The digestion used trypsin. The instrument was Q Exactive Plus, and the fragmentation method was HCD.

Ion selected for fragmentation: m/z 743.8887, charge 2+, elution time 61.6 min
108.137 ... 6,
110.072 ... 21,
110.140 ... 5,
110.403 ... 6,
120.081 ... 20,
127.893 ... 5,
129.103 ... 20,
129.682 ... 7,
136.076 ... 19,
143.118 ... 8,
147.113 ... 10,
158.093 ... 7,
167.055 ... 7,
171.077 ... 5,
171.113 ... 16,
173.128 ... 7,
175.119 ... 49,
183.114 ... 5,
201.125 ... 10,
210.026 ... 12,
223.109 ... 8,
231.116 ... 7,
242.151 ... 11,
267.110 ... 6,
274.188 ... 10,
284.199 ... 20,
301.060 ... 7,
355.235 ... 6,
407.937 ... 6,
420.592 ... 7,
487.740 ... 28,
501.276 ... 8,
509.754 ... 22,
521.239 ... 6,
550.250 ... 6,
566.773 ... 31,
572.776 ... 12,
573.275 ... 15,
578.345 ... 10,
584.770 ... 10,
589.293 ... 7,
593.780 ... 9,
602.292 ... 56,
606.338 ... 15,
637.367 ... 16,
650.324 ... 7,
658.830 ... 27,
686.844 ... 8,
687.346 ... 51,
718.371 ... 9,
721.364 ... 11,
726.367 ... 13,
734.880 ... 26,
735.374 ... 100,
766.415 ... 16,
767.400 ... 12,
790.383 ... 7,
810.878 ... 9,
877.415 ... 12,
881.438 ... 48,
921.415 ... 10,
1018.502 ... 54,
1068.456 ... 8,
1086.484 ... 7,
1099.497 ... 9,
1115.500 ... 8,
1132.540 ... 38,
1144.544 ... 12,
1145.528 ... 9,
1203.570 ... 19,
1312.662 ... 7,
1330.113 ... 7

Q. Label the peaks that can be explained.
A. 735.374 [precursor-NH3^2] | 602.292 [y10^2] | 1018.502 [y8] | 687.346 [y12^2] | 175.119 [y1] | 881.438 [y7] | 1132.540 [y9] | 566.773 [y9^2] | 658.830 [y11^2] | 734.880 [precursor-H2O^2] | 509.754 [y8^2] | 110.072 [immonium H] | 284.199 [b3] | 1203.570 [y10] | 136.076 [immonium Y] | 766.415 [y6] | 171.113 [b2] | 637.367 [y5] | 606.338 [b6] | 721.364 [b7] | 242.151 [int GIA] | 274.188 [y2] | 201.125 [int SL] | 578.345 [a6] | 593.780 [y10-NH3^2] | 143.118 [a2] | 650.324 [y11-NH3^2] | 1312.662 [b12] | 173.128 [int SL-CO] | 158.093 [y1-NH3] | 355.235 [b4] | 183.114 [int SL-H2O]

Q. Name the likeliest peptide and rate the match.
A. IGIANHDEYSLVR 99%

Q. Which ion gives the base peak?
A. The m/z 735.374 peak is precursor-NH3^2, meaning the whole peptide after loss of ammonia.